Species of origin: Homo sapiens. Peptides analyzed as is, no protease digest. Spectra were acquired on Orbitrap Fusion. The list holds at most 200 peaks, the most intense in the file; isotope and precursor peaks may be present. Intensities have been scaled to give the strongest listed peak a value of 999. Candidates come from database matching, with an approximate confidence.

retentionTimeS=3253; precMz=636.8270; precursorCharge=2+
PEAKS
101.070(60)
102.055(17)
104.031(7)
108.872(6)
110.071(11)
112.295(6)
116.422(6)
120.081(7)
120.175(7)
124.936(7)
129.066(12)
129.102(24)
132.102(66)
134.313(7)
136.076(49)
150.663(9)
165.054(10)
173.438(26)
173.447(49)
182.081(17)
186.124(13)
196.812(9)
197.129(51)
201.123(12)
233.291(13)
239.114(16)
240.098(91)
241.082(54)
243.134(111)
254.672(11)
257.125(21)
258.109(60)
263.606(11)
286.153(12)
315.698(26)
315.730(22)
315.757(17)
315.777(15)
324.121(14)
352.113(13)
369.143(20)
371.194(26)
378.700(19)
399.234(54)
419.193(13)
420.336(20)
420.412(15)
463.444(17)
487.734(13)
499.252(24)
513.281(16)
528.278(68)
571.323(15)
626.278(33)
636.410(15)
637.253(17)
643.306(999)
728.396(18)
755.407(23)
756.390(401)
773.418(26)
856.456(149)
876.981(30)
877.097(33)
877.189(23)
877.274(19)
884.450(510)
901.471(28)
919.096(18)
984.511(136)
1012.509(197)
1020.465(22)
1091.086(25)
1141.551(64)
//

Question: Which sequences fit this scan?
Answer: QQQKELEQEL
Confidence in the match: 85%
Alternatives: QELQQKEQEL 5%
The evidence is split between these peptides.

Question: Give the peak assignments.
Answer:
m/z 132.102: y1
m/z 257.125: b2
m/z 513.281: b4
m/z 755.407: b6
m/z 884.450: b7
m/z 1012.509: b8
m/z 1141.551: b9
m/z 243.134: y2-H2O
m/z 371.194: y3-H2O
m/z 239.114: b2-H2O
m/z 240.098: b2-NH3
m/z 101.070: a1
m/z 856.456: a7
m/z 984.511: a8
m/z 102.055: E immonium

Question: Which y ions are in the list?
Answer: y1.

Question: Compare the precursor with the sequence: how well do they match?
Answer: Against the calculated m/z of 636.8251, the error is +2.9 ppm.

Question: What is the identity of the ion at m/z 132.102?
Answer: The signal at m/z 132.102 is annotated y1: the last residue (L), charge 1+.